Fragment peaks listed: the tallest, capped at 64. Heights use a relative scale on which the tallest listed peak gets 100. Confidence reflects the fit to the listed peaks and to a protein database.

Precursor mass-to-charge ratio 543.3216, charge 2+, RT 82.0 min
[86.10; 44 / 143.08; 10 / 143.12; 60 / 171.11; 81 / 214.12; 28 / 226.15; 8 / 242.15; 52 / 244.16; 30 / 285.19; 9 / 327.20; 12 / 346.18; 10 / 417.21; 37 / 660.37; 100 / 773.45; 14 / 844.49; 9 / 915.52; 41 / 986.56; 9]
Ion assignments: immonium L/I (86.10), int AA (143.08), a2 (143.12), b2 (171.11), int AAA (214.12), y2-H2O (226.15), b3 (242.15), y2 (244.16), int AAAL (327.20), int PTF (346.18), int PTFA (417.21), y6 (660.37), y7 (773.45), y8 (844.49), y9 (915.52), y10 (986.56)
ID: VAAALPTFAPK
Confidence in the match: secure, 99%
Molecular formula: C52H84N12O13
Monoisotopic mass: 1084.6281 Da
Matched intensity: 98%
Cleavages seen: 6 of 10
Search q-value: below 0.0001
Neutral mass: 1084.629 Da
Residues the ladder does not order: P6-A9, P10-K11

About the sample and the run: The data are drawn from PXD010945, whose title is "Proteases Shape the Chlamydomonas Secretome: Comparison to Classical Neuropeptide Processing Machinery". Derived from Chlamydomonas reinhardtii. Soluble secretome of mating Chlamydomonas reinhardtii gametes (plus and minus mixed) was analysed to find proteases and cleaved extracellular matrix proteins such as pherophorins. Proteins were fractionated by SDS-PAGE gel slices and identified by LC-MS/MS. Runs are replicate secretome preparations without a comparison between conditions. Experimental condition: material: soluble secretome of mating gametes; extract: SDS-PAGE gel slice, tryptic digest. Proteolysis was carried out with trypsin. MS instrument: Orbitrap Fusion.